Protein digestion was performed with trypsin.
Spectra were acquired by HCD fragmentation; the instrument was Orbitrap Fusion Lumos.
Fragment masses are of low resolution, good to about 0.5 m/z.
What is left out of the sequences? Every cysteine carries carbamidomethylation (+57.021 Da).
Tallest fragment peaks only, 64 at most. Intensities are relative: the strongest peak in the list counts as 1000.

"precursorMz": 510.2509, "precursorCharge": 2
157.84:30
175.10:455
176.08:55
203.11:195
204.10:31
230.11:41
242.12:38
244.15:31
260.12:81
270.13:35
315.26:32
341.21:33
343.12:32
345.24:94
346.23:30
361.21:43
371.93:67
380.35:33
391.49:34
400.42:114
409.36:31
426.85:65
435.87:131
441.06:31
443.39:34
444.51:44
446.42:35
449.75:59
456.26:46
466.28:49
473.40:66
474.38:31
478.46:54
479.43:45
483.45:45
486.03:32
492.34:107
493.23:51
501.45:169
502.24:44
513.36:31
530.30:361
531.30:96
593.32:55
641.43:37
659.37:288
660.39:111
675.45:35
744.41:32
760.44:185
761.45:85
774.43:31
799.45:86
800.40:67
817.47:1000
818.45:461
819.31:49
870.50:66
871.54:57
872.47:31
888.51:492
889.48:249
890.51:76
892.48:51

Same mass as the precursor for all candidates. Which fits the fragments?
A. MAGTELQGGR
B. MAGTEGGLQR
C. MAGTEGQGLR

Select C (MAGTEGQGLR).

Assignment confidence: 0.99
Peak labels:
175.10 y1 or a2
203.11 b2
242.12 b3-H2O
260.12 b3
343.12 b4-H2O
345.24 y3
361.21 b4
400.42 y8-H2O++
435.87 y9-H2O++
456.26 y4-NH3
473.40 y4
501.45 precursor-H2O++
513.36 y5-NH3
530.30 y5
531.30 y5 13C
641.43 y6-H2O
659.37 y6
660.39 y6 13C
675.45 b7
760.44 y7
761.45 y7 13C
799.45 y8-H2O
817.47 y8
818.45 y8 13C
870.50 y9-H2O
888.51 y9
889.48 y9 13C